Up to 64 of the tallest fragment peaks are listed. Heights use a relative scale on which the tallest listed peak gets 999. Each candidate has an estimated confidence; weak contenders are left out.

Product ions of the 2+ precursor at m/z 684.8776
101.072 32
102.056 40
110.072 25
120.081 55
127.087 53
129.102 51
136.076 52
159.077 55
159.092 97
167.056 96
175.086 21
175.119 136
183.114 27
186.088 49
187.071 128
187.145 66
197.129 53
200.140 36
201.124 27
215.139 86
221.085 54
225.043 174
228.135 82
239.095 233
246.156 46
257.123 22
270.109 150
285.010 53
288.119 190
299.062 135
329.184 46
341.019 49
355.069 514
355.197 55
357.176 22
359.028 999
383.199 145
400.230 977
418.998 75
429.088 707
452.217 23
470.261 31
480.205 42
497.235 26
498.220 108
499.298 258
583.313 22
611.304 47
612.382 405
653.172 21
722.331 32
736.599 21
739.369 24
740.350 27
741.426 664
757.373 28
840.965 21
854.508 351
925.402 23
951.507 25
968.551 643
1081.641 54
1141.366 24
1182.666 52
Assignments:
mz,ion
101.072,Imm-Q
102.056,Imm-E
159.077,a2
175.119,y1
187.071,b2
187.145,internal TL-CO
197.129,internal VP
200.140,internal LN-CO
215.139,internal TL
228.135,internal LN
270.109,b3-H2O
288.119,b3
329.184,internal TLN
357.176,internal NLE
400.230,y3
470.261,internal LNLE
497.235,b5-H2O
498.220,b5-NH3
499.298,y4
611.304,b6-NH3
612.382,y5
740.350,b7-NH3
741.426,y6
757.373,b7
854.508,y7
951.507,b9-H2O
968.551,y8
1081.641,y9
Proposed sequence: GETLNLELVPQR - 0.99
Modified residues: none; Chemical formula: C59H101N17O20; Calculated monoisotopic mass: 1367.7409 Da; Share of listed intensity explained: 54%; Bond coverage: 9 of 11; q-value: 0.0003; Protein's organism: Pseudomonas aeruginosa

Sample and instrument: The sample is from Pseudomonas aeruginosa BWHPSA046. Conditions of this sample: strain: PAO1; material: total cell lysate; extract: streptavidin enrichment of desthiobiotin-clicked proteins. Protease: trypsin. The spectra were recorded on Q Exactive Plus. Where isotope peaks gave a fragment's charge, it was converted to its singly charged m/z.